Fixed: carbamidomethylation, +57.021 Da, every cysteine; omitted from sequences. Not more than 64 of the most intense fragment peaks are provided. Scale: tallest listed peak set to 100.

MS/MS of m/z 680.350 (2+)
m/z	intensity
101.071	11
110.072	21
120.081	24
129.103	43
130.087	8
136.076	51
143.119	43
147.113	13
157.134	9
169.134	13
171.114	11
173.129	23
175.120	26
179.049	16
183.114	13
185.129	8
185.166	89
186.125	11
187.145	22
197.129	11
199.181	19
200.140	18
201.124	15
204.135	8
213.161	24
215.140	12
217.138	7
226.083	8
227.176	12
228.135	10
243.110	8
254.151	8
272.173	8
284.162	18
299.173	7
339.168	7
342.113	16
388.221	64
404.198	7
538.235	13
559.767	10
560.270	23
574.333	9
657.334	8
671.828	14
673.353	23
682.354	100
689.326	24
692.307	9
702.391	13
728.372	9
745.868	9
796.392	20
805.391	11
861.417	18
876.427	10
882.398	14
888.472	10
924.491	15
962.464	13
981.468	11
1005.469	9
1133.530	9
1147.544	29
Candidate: LVGGATGMIGDPSGK (near certain, 99%)
Chemical formula: C57H98N16O20S | Calculated monoisotopic mass: 1358.6864 Da | Matched intensity: 31% | Backbone bonds with an ion: 8 of 14 | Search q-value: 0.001 | Measured neutral mass: 1358.685 Da | Cleavage: one end was not made by the enzyme
Identified fragments: y1 (147.113), y2 (204.135), y4 (388.221), y6 (560.270), y7 (673.353), y9 (861.417), y10 (962.464), y13 (1147.544), b2 (213.161), y1-18 (129.103), y1-17 (130.087), y2-18 (186.125), a2 (185.166)

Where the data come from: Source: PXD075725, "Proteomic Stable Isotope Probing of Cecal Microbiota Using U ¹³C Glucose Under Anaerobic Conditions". Proteins were digested with trypsin. Spectra were recorded on Orbitrap Fusion Lumos using HCD fragmentation.